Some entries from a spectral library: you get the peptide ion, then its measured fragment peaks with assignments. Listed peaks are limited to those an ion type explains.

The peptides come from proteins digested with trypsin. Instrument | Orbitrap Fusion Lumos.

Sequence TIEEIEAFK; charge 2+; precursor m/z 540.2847
- (120.08,0.04) <immonium F>
- (129.10,0.06) <y1-H2O>
- (130.09,0.03) <y1-NH3>
- (147.11,0.08) <y1>
- (187.14,1.00) <a2>
- (197.13,0.02) <b2-H2O>
- (201.09,0.06) <internal EA>
- (215.14,0.15) <b2>
- (231.10,0.01) <internal EE-CO>
- (243.13,0.06) <internal IE>
- (259.09,0.05) <internal EE>
- (276.17,0.02) <y2-H2O>
- (294.18,0.15) <y2>
- (314.17,0.04) <internal IEA>
- (326.17,0.02) <b3-H2O>
- (344.18,0.01) <b3>
- (348.16,0.01) <internal EAF>
- (354.17,0.06) <internal IEE-H2O>
- (365.22,0.14) <y3>
- (372.18,0.04) <internal IEE>
- (443.22,0.02) <internal EIEA>
- (473.23,0.01) <b4>
- (476.25,0.04) <y4-H2O>
- (494.26,0.13) <y4>
- (501.22,0.05) <internal EEIE>
- (607.34,0.09) <y5>
- (718.37,0.03) <y6-H2O>
- (736.39,0.13) <y6>
- (847.42,0.16) <y7-H2O>
- (865.43,0.70) <y7>
- (978.53,0.02) <y8>
Probability: 99%

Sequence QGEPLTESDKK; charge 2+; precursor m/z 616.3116
- (129.10,0.15) <y1-H2O>
- (130.09,0.04) <y1-NH3>
- (147.11,0.09) <y1>
- (158.09,0.05) <a2>
- (168.08,0.06) <b2-H2O>
- (169.06,0.05) <b2-NH3>
- (183.15,0.08) <internal PL-CO>
- (186.09,0.09) <b2>
- (189.09,0.02) <internal ES-CO>
- (211.14,0.03) <internal PL>
- (217.08,0.02) <internal ES>
- (227.10,0.04) <internal EP>
- (231.10,0.03) <internal TE>
- (244.13,0.02) <internal DK>
- (257.20,0.03) <y2-H2O>
- (275.21,0.17) <y2>
- (287.13,0.04) <a3>
- (294.18,0.02) <internal PLT-H2O>
- (297.12,0.12) <b3-H2O>
- (298.10,0.12) <b3-NH3>
- (312.19,0.04) <internal PLT>
- (315.13,0.15) <b3>
- (331.16,0.02) <internal SDK>
- (395.16,0.08) <b4-NH3>
- (433.16,0.03) <internal TESD>
- (441.24,0.03) <internal EPLT>
- (477.27,0.10) <y4>
- (514.77,0.03) <y9-H2O++>
- (543.25,0.03) <b10++>
- (588.30,0.03) <y5-H2O>
- (606.31,0.09) <y5>
- (608.30,0.03) <b6-H2O>
- (609.29,0.02) <b6-NH3>
- (643.29,0.10) <internal PLTESD>
- (689.35,0.02) <y6-H2O>
- (707.36,0.38) <y6>
- (737.35,0.03) <b7-H2O>
- (820.44,0.12) <y7>
- (899.48,0.13) <y8-H2O>
- (917.49,1.00) <y8>
- (939.40,0.12) <b9-H2O>
- (1046.53,0.04) <y9>
- (1067.50,0.03) <b10-H2O>
- (1103.55,0.09) <y10>
Probability: 99%

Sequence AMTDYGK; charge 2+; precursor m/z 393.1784
- (104.05,0.34) <immonium M>
- (129.10,1.00) <y1-H2O>
- (130.09,0.39) <y1-NH3>
- (136.08,0.42) <immonium Y>
- (147.11,0.89) <y1>
- (175.09,0.67) <a2>
- (186.12,0.14) <y2-H2O>
- (203.08,0.07) <b2>
- (204.13,0.68) <y2>
- (348.12,0.05) <internal MTD>
- (367.20,0.74) <y3>
- (380.14,0.05) <internal TDY>
- (482.23,0.19) <y4>
- (565.26,0.08) <y5-H2O>
- (583.27,0.58) <y5>
- (696.30,0.04) <y6-H2O>
- (714.31,0.08) <y6>
Probability: 99%